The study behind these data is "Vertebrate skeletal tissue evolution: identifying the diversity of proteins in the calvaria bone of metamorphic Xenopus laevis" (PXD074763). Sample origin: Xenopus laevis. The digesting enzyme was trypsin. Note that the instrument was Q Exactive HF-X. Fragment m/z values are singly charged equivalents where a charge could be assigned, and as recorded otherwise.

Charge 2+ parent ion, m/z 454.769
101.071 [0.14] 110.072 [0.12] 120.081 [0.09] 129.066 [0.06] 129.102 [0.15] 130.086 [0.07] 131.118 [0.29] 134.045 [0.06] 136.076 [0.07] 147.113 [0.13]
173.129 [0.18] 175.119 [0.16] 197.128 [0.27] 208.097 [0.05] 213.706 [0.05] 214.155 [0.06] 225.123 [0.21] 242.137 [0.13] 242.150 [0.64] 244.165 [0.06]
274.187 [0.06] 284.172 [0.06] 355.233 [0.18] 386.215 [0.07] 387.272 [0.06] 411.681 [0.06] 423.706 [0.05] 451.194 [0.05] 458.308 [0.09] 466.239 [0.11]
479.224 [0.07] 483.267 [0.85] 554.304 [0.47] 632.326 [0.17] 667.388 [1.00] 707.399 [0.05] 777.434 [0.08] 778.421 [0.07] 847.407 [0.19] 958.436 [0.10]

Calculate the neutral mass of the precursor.
Neutral mass: 907.523 Da; formula: (m/z − 1.00728) × 2.

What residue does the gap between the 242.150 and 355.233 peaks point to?
For a gap of 113.083, the match is leucine or isoleucine (L/I), with residue mass 113.084.

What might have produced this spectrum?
{"LQLAPPGGR": 0.99}

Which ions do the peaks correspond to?
101.071	Q immonium
175.119	y1
214.155	a2
225.123	b2-NH3
242.137	y5^2
242.150	b2
355.233	b3
386.215	y4
466.239	y5-NH3
483.267	y5
554.304	y6
667.388	y7
778.421	y8-NH3

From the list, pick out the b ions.
b2 and b3.

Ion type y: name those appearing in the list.
y1, y4, y5, y6 and y7.

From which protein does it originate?
Adipocyte enhancer-binding protein 1 isoform X1 (aebp1.S, A0A1L8GRV7), residues 1061 to 1069.

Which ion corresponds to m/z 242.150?
The ion b2 gives the peak at m/z 242.150; it corresponds to the first 2 residues (LQ), charge 1+.